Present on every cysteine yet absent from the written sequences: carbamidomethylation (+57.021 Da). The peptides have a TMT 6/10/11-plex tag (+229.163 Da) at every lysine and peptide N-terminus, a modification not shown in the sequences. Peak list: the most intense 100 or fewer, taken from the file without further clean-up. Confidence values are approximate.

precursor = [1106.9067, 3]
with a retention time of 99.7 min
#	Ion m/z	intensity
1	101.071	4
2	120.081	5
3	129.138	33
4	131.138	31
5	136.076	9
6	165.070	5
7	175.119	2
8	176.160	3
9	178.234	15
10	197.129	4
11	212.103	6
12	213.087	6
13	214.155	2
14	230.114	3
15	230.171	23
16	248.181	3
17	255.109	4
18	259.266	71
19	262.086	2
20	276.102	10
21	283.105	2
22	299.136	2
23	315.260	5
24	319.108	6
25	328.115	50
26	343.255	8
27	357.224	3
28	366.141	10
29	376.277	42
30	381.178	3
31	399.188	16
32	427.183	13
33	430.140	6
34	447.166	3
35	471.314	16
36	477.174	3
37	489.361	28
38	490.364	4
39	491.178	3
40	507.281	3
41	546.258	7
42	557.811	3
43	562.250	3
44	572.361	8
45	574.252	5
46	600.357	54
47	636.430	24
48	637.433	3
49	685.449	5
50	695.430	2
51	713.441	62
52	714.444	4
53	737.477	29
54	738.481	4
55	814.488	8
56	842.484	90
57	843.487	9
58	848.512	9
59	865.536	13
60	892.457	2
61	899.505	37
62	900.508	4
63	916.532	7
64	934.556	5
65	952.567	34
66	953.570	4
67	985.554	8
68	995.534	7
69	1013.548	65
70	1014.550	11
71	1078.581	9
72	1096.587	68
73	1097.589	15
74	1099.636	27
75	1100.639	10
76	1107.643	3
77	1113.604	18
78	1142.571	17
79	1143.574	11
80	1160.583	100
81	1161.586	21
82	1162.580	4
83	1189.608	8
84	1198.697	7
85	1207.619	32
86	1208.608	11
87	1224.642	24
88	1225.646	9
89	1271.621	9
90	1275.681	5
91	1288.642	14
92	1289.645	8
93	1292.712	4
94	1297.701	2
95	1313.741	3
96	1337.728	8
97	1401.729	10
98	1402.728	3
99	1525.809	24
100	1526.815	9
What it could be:
1. LQELEGNM[+15.9949]QIAASYPDDVFSQTFLK [high]
Formula: C143[13C]8H234N32[15N]2O47S | Monoisotopic mass: 3317.6895 Da | Error: +2.6 ppm | Matched intensity: 82% | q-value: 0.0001 | From protein: Spore coat protein S (cotS, P46914) | Residues: 154-178 | Protein's organism: Bacillus subtilis | Observed mass: 3317.698 Da | Order not shown by the fragments: A11-Y14, P15-D16
Peak labels: 376.277 [y1] | 489.361 [y2] | 636.430 [y3] | 737.477 [y4] | 865.536 [y5] | 952.567 [y6] | 1099.636 [y7] | 1198.697 [y8] | 1313.741 [y9] | 1525.809 [y11] | 343.255 [b1] | 471.314 [b2] | 600.357 [b3] | 713.441 [b4] | 842.484 [b5] | 899.505 [b6] | 1013.548 [b7] | 1160.583 [b8] | 1288.642 [b9] | 1401.729 [b10] | 848.512 [y5-NH3] | 934.556 [y6-H2O] | 695.430 [b4-H2O] | 995.534 [b7-H2O] | 1096.587 [b8-CH4SO] | 1142.571 [b8-H2O] | 1224.642 [b9-CH4SO] | 1271.621 [b9-NH3] | 1337.728 [b10-CH4SO] | 315.260 [a1] | 572.361 [a3] | 685.449 [a4] | 814.488 [a5] | 985.554 [a7] | 212.103 [int(QT-H2O)] | 213.087 [int(PD)] | 230.114 [int(QT)] | 262.086 [int(NM[+15.9949])] | 276.102 [int(M[+15.9949]Q)] | 319.108 [int(GNM[+15.9949])] | 328.115 [int(PDD)] | 427.183 [int(PDDV)] | 447.166 [int(GNM[+15.9949]Q)] | 491.178 [int(YPDD)] | 574.252 [int(PDDVF)] | 101.071 [Imm-Q] | 120.081 [Imm-F] | 136.076 [Imm-Y] | 230.171 [intact tag] | 129.138 [reporter ion] | 131.138 [reporter ion] | 490.364 [y2 13C] | 637.433 [y3 13C] | 714.444 [b4 13C] | 738.481 [y4 13C] | 843.487 [b5 13C] | 900.508 [b6 13C] | 953.570 [y6 13C] | 1014.550 [b7 13C] | 1097.589 [b8-CH4SO 13C] | 1100.639 [y7 13C] | 1143.574 [b8-H2O 13C] | 1161.586 [b8 13C] | 1162.580 [b8 13C2] | 1225.646 [b9-CH4SO 13C] | 1289.645 [b9 13C] | 1402.728 [b10 13C] | 1526.815 [y11 13C]

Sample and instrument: The material is from Bacillus subtilis PY79. Conditions of this sample: strain: PY79; material: mature spores; extract: high pH reversed-phase peptide fraction; fraction: 5. The peptides come from proteins digested with trypsin. The instrument was Orbitrap Fusion.